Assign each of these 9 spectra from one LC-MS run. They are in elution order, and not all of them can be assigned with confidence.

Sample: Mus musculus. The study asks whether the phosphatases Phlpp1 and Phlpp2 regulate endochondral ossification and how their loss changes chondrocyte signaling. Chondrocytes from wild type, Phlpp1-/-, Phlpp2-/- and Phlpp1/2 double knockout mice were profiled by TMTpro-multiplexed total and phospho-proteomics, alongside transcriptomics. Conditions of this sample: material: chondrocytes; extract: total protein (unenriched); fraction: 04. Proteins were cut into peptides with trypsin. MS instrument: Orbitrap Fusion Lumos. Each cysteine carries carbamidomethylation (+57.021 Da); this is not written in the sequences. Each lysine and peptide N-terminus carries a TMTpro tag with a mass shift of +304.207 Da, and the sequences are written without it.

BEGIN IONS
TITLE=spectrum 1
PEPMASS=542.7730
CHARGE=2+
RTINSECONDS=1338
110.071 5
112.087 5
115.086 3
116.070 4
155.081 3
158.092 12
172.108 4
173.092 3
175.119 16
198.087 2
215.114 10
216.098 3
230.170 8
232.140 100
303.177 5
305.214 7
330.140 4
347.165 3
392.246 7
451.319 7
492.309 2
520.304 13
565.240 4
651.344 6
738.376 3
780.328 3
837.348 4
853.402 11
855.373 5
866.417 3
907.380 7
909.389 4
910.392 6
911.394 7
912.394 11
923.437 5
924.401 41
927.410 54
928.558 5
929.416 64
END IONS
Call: SQMSDGR
Match confidence: 0.99
Molecular formula: C36[13C]7H74N12[15N]2O16S | Protein's organism: Mus musculus
Annotated peaks:
112.087,immonium R-NH3
158.092,y1-NH3
175.119,y1
215.114,y2-NH3
232.140,y2
305.214,tag ion
330.140,y3-NH3
347.165,y3
392.246,b1
492.309,a2
520.304,b2
565.240,y5
651.344,b3
738.376,b4
853.402,b5

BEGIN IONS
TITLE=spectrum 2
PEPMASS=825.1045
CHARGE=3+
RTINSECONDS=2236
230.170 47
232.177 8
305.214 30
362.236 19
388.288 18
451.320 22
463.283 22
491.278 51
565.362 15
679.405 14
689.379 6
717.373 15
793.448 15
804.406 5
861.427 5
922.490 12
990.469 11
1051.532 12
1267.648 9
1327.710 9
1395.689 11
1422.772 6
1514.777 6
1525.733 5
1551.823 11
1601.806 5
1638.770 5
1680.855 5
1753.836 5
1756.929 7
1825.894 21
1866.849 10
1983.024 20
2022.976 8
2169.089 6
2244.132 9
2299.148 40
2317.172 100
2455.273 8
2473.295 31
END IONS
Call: GEPESGEKEENNNK
Match confidence: 0.99
Molecular formula: C85[13C]21H172N22[15N]6O38 | Protein's organism: Mus musculus
Annotated peaks:
305.214,tag ion
362.236,b1
451.320,y1
463.283,a2
491.278,b2
565.362,y2
679.405,y3
689.379,a4
717.373,b4
793.448,y4
804.406,b5
861.427,b6
922.490,y5
990.469,b7
1051.532,y6
1422.772,b8
1551.823,b9
1680.855,b10
1756.929,y10
1983.024,y12
2022.976,b13
2473.295,p

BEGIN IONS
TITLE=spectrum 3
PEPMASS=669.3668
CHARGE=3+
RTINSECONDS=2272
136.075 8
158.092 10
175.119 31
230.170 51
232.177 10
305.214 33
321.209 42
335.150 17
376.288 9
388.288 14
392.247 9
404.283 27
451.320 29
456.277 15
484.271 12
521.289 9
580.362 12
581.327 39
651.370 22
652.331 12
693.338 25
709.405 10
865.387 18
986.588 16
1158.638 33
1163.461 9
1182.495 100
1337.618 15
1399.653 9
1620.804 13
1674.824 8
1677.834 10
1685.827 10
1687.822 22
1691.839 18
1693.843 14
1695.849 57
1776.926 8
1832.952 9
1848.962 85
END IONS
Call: SEGDGDKEEK
Match confidence: 0.90
Molecular formula: C66[13C]21H143N15[15N]6O31 | Protein's organism: Mus musculus
Annotated peaks:
305.214,tag ion
392.247,b1
451.320,y1
521.289,b2
580.362,y2
693.338,b4
709.405,y3
865.387,b6

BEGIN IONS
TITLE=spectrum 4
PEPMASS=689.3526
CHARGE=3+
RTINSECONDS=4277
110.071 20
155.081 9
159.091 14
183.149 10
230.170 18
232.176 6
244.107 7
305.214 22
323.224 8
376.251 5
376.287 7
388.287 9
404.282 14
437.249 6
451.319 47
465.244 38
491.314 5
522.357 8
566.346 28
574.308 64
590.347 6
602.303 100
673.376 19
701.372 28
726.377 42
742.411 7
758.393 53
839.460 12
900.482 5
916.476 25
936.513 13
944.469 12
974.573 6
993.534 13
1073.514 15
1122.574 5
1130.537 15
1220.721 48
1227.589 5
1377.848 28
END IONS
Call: CHVGWEGPLCDK
Match confidence: 0.99
Molecular formula: C78[13C]14H142N20[15N]4O25S2 | Protein's organism: Mus musculus
Annotated peaks:
110.071,immonium H
155.081,int GP
159.091,immonium W
244.107,int GW
305.214,tag ion
437.249,a1
451.319,y1
465.244,b1
566.346,y2
574.308,a2
602.303,b2
673.376,a3
701.372,b3
726.377,y3
758.393,b4
839.460,y4
916.476,a5
936.513,y5
944.469,b5
993.534,y6
1073.514,b6
1122.574,y7
1130.537,b7
1227.589,b8

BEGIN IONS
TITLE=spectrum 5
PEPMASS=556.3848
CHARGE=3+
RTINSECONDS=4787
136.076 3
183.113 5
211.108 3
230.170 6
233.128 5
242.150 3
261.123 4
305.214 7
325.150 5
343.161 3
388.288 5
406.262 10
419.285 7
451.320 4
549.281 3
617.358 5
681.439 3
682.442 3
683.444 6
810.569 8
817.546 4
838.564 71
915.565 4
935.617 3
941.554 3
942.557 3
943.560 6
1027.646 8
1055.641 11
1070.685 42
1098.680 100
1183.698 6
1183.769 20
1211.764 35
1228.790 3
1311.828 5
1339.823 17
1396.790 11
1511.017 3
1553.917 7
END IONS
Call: KLLVPGK
Match confidence: 0.45
Competing matches: KLGVIPK 0.10
More than one peptide fits the precursor and some of the fragments.
Annotated peaks for the leading candidate:
305.214,tag ion
451.320,y1
817.546,y5

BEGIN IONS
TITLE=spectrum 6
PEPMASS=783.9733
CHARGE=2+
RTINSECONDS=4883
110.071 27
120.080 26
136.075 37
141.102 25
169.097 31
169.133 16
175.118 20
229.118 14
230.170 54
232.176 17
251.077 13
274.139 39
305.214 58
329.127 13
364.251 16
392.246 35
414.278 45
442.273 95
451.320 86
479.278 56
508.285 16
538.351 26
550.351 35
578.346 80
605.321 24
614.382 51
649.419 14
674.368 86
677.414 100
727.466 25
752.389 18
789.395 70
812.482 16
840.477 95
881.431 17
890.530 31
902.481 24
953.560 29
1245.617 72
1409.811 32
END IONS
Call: SSVVYIYK
Match confidence: 0.99
Molecular formula: C62[13C]14H121N11[15N]4O19 | Protein's organism: Mus musculus
Annotated peaks:
136.075,immonium Y
305.214,tag ion
364.251,a1
392.246,b1
451.320,y1
479.278,b2
550.351,a3
578.346,b3
614.382,y2
649.419,a4
677.414,b4
727.466,y3
812.482,a5
840.477,b5
890.530,y4
953.560,b6

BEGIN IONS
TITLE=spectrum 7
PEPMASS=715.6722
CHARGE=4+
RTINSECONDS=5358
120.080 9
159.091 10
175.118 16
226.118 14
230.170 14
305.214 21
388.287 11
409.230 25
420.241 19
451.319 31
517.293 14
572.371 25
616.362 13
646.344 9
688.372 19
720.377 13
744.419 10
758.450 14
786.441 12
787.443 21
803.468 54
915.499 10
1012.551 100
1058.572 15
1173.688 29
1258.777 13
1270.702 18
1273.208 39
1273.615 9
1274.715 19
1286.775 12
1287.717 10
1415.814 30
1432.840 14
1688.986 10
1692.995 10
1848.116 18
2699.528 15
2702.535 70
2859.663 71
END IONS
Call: RVQDILSGIEKPQVSNIQAR
Match confidence: 0.90
Molecular formula: C112[13C]14H217N33[15N]4O37 | Protein's organism: Mus musculus
Annotated peaks:
175.118,y1
305.214,tag ion
688.372,y6
786.441,b4-NH3
787.443,y7
803.468,b4
915.499,y8
1012.551,y9
1173.688,b8
1258.777,a9
1286.775,b9
1415.814,b10
1848.116,b11
2859.663,p

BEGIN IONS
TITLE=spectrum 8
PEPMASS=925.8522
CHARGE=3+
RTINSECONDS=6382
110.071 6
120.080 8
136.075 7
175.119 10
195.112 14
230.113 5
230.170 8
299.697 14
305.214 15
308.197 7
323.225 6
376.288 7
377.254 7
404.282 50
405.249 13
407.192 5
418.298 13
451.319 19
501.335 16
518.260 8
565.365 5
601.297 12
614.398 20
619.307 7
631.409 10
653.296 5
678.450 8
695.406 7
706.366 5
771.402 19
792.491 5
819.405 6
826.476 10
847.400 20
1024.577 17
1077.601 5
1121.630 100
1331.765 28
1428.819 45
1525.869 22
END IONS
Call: VPPPPETPMPPPLPPTPDQVIVR
Match confidence: 0.99
Molecular formula: C123[13C]7H208N28[15N]2O34S | Protein's organism: Mus musculus
Annotated peaks:
175.119,y1
195.112,int PP
305.214,tag ion
308.197,int PPL
376.288,a1
404.282,b1
405.249,int PPPL
501.335,b2
518.260,int PPPPE
614.398,y5
619.307,int PPPPET
653.296,int PPETPM
792.491,b5
826.476,y7
1024.577,y9
1121.630,y10
1331.765,y12
1428.819,y13
1525.869,y14

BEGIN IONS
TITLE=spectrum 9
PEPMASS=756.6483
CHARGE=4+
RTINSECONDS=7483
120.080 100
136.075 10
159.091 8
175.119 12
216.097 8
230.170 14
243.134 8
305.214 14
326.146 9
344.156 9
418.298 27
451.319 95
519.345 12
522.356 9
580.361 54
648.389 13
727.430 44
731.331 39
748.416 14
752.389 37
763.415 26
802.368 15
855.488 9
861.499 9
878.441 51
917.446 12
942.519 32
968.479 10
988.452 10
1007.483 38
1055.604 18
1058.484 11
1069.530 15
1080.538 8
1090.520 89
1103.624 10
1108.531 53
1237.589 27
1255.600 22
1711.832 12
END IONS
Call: LTEDDETFLSANASAVLSQFEK
Match confidence: 0.99
Molecular formula: C121[13C]14H213N27[15N]4O46 | Protein's organism: Mus musculus
Annotated peaks:
120.080,immonium F
216.097,int SQ
305.214,tag ion
344.156,int SANA
418.298,b1
451.319,y1
519.345,b2
580.361,y2
648.389,b3
727.430,y3
752.389,p-NH3++++
763.415,b4
855.488,y4
878.441,b5
942.519,y5
1007.483,b6
1055.604,y6
1080.538,a7
1090.520,b7-H2O
1108.531,b7
1237.589,b8-H2O
1255.600,b8
1711.832,b13